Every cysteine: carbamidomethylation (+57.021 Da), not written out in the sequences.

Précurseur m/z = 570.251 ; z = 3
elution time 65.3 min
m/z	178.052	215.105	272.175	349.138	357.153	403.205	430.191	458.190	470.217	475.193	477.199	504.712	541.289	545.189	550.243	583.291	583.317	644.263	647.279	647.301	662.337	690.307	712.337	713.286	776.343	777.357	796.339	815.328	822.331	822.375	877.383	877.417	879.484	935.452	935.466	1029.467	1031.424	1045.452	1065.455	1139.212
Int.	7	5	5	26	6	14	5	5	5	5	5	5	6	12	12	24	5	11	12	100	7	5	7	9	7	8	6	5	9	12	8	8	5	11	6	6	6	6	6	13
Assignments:
272.175,y(2)
403.205,y(3)
550.243,y(4)
647.301,y(5)
776.343,y(6)
877.383,y(7)
1065.455,y(9)
215.105,b(2)
644.263,b(5)
712.337,y(6)-64
430.191,y(7)-18^2
796.339,y(13)-18^2
713.286,b(6)-18
815.328,b(7)-17
Top hit: VDWNESTTEPM[Oxidation]MPR
Estimated probability: 80%
Other possibilities: VDWNESTTEPMM[Oxidation]PR, 15%
Same sequence; the site is what is uncertain.
Species: Fasciola hepatica

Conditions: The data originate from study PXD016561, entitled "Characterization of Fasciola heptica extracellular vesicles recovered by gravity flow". Derived from Fasciola hepatica. Extracellular vesicles from 5 h adult worm excretory-secretory culture, concentrated by gravity flow dialysis (1000 kDa) and 0.2 µm filtered; in-solution trypsin digestion, C18 stage tip, nanoLC-ESI-MS/MS on Orbitrap Fusion, Mascot/Scaffold search. Digestion was done with trypsin.